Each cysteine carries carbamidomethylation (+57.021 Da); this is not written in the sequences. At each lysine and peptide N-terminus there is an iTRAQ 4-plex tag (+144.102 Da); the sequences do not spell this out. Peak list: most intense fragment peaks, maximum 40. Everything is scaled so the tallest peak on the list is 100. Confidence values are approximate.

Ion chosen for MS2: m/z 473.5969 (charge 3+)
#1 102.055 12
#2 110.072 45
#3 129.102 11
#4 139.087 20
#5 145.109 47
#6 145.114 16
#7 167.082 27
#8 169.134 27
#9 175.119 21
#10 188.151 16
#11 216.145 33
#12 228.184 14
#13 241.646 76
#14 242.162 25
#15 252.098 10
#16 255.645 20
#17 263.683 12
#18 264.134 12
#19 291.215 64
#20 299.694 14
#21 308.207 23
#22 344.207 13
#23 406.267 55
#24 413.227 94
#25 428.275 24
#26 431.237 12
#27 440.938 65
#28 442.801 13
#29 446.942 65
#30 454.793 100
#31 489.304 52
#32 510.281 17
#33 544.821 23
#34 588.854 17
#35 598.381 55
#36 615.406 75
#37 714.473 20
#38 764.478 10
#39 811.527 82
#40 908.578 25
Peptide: AQS(+79.97)PPVPARK (prob. 0.99)
Chemical formula: C54[13C]6H104N17[15N]2O18P | Calculated mass: 1417.7686 Da | Precursor mass error: +0.2 ppm | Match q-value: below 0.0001 | From protein: Centrosome and spindle pole associated protein 1 (Cspp1, B2RX88) | Neutral mass: 1417.769 Da
Peak annotations:
- whole tag, 145.109
- a1, 188.151
- b1, 216.145
- y1, 291.215
- y4-NH3++, 299.694
- y4++, 308.207
- b2, 344.207
- y6++, 406.267
- b3-H3PO4, 413.227
- precursor-H3PO4+++, 440.938
- y7++, 454.793
- y8-H3PO4++, 489.304
- b4-H3PO4, 510.281
- y4-NH3, 598.381
- y4, 615.406
- y5, 714.473
- y6, 811.527
- y7, 908.578

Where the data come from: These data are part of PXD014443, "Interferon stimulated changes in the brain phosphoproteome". The sample material stems from Mus musculus. The sample: material: primary astrocytes; extract: singly phosphorylated peptides; fraction: 2. The protein sample was treated with trypsin for digestion. Instrument of acquisition: Q Exactive.